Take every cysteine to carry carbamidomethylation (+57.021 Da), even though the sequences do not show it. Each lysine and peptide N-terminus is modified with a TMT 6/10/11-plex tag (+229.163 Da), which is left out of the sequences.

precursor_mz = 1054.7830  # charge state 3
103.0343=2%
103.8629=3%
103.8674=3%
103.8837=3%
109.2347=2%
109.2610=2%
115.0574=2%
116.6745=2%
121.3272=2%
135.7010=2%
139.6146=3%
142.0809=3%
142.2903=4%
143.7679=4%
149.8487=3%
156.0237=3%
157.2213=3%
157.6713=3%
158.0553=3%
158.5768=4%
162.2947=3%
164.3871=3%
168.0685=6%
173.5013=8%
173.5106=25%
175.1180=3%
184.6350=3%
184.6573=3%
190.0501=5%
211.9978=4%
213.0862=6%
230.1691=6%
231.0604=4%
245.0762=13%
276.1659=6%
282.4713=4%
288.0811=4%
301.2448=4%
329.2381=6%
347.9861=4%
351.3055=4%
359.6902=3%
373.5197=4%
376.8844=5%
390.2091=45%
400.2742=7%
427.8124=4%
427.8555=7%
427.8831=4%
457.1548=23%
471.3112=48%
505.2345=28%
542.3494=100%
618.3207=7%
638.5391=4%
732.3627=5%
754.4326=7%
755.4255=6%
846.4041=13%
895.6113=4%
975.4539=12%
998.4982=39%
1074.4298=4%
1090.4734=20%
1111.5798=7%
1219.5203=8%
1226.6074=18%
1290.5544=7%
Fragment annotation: y2 = 276.1659, y3 = 390.2091, y4 = 505.2345, y5 = 618.3207, y6 = 732.3627, y7 = 846.4041, y8 = 975.4539, y9 = 1090.4734, y10 = 1219.5203, y11 = 1290.5544, b1 = 329.2381, b2 = 400.2742, b3 = 471.3112, b4 = 542.3494, b6 = 754.4326, b8 = 998.4982, b9 = 1111.5798, b10 = 1226.6074, a1 = 301.2448, int. PD = 213.0862, int. DD = 231.0604, int. DE = 245.0762, int. DGD = 288.0811, int. PDED = 457.1548, intact tag = 230.1691
Potential peptides: {"VAAAPDEDLDGDDEDDAEDENNIDNRT": "99%"}
PTMs: only the fixed ones
Calculated mass: 3161.3232 Da
Precursor error: +1.3 ppm
Explained intensity: 72%
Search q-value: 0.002
Organism: Homo sapiens
Precursor neutral mass: 3161.327 Da
Order not shown by the fragments: P5-D6, E7-D8, G11-D16, R26-T27

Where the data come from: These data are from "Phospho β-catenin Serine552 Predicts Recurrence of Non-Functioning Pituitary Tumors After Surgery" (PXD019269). The biological material was derived from Homo sapiens. Conditions of this sample: material: pituitary tumour tissue; clinical group: non-functioning pituitary tumour; extract: TiO2 phosphopeptide enrichment; tmt channels: non-invasive/non-recurrent (126), invasive (127, 129), recurrent (130); fraction: bRPLC fraction 1. Digestion enzyme: trypsin. Which instrument and fragmentation? LTQ Orbitrap and HCD.